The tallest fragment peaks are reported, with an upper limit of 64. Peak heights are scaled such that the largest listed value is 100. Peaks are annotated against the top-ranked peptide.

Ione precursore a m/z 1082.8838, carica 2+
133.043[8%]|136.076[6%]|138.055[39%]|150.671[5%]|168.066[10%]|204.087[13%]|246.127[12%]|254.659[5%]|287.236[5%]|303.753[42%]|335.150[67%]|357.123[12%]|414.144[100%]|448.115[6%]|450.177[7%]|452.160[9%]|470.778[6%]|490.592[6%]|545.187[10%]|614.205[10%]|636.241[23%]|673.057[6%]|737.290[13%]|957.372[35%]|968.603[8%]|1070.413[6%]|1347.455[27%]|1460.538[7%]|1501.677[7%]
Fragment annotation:
y(2) 335.150
y(3) 450.177
y(5) 636.241
y(6) 737.290
y(8) 957.372
y(11) 1347.455
y(12) 1460.538
b(3) 357.123
b(4) 414.144
b(5) 545.187
a(1) 133.043
int(C[Carbamidomethyl]DDG) 448.115
Y immonium 136.076
Suggested sequence: C[Carbamidomethyl]VN[Ammonia-loss]GMC[Carbamidomethyl]IC[Carbamidomethyl]DDGYTGEDC[Carbamidomethyl]R [75%]
Observed mass: 2163.753 Da

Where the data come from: Organism(s): Equus caballus. Recorded for this sample: material: dental pulp of cheek tooth; extract: guanidine hydrochloride extract. The sample was digested using trypsin. Instrument | Q Exactive HF.